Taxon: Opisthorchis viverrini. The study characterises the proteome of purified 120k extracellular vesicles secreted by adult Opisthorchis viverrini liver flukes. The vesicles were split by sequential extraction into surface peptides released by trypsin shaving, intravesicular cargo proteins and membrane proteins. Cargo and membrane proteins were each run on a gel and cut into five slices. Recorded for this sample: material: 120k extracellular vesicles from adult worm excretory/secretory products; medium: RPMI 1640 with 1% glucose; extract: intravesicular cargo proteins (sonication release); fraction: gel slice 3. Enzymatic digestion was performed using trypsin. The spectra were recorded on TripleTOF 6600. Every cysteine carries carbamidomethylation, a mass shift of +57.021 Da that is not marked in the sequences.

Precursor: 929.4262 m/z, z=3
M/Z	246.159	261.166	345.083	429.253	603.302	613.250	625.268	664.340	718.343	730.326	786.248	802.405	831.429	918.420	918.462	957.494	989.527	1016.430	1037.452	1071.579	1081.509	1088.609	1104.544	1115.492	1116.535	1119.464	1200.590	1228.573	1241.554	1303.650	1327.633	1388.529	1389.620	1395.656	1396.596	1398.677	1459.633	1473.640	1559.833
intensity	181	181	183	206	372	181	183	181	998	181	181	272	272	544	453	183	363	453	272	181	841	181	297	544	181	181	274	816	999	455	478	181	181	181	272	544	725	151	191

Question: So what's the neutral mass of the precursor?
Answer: The neutral mass is 2785.257 Da, from (m/z − 1.00728) × 3.

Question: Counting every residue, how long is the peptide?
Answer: Number of residues: 24.

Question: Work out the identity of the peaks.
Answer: 1241.554 is y10, 718.343 is y6, 1081.509 is y9, 1228.573 is b11, 1459.633 is y12, 1115.492 is b10, 1398.677 is b13, 1327.633 is b12, 918.462 is y8, 1016.430 is b9, 603.302 is y5, 1200.590 is a11, 831.429 is y7, 246.159 is y2, 664.340 is b12^2, 730.326 is y12^2, 1388.529 is y11

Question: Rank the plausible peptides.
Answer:
- SELTGHFEDVIVAM[+15.9949]CYSLDELDAR [near certain]

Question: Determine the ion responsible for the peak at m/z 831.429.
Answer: Identity of m/z 831.429: y7 - the last 7 residues (LDELDAR), charge 1+.

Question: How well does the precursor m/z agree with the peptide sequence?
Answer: Taking 929.4264 as the calculated m/z, the error equals -0.3 ppm.